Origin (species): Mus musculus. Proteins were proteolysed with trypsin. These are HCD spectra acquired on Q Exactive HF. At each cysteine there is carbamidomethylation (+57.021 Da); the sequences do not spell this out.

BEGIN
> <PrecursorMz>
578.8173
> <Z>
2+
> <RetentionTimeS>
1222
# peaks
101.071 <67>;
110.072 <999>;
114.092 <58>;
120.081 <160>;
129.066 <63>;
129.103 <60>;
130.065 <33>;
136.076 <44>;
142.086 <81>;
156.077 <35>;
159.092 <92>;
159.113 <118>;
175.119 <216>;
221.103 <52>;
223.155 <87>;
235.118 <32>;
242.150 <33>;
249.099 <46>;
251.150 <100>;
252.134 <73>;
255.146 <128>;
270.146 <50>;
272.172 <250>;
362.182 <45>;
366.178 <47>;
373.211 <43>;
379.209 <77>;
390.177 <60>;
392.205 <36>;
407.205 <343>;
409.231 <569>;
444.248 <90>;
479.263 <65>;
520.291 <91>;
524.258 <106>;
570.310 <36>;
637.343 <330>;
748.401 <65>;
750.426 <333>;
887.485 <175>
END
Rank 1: [+27.9949]-LQHLLDHPR
ID confidence: fairly confident
Other candidates: none
PTMs: formylation on the N-terminus; Precursor error: +4.5 ppm; Intensity explained: 85%; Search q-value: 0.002; Precursor neutral mass: 1155.620 Da; Residues the ladder does not order: none
Peaks accounted for:
175.119	y1
272.172	y2
409.231	y3
524.258	y4
637.343	y5
750.426	y6
887.485	y7
444.248	y7 2+
142.086	b1
270.146	b2
407.205	b3
520.291	b4
748.401	b6
255.146	y2-NH3
392.205	y3-NH3
252.134	b2-H2O
390.177	b3-NH3
114.092	a1
242.150	a2
379.209	a3
223.155	internal HL-CO
235.118	internal HP
251.150	internal HL
366.178	internal LDH
479.263	internal HLLD
101.071	Imm-Q
110.072	Imm-H